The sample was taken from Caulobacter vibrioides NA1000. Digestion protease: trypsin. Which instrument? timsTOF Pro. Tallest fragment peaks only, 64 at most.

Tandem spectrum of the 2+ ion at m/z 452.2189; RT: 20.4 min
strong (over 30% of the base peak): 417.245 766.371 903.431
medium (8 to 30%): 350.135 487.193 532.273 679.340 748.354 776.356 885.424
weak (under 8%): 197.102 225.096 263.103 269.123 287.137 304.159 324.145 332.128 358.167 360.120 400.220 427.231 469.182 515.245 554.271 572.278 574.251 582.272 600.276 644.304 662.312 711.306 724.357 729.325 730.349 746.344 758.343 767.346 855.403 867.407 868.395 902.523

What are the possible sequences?
HSFDLER, almost certain, 99%

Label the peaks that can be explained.
* 197.102 = a2
* 225.096 = b2
* 263.103 = int. FD
* 287.137 = y2-NH3
* 304.159 = y2
* 350.135 = int. SFD
* 400.220 = y3-NH3
* 417.245 = y3
* 469.182 = b4-H2O
* 487.193 = b4
* 515.245 = y4-NH3
* 532.273 = y4
* 572.278 = a5
* 600.276 = b5
* 662.312 = y5-NH3
* 679.340 = y5
* 711.306 = b6-H2O
* 729.325 = b6
* 748.354 = y6-H2O
* 766.371 = y6
* 903.431 = prec

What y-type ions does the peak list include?
y2, y3, y4, y5 and y6.

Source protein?
Low-affinity zinc transport protein (CCNA_00323, A0A0H3C3B1), residues 204 to 210.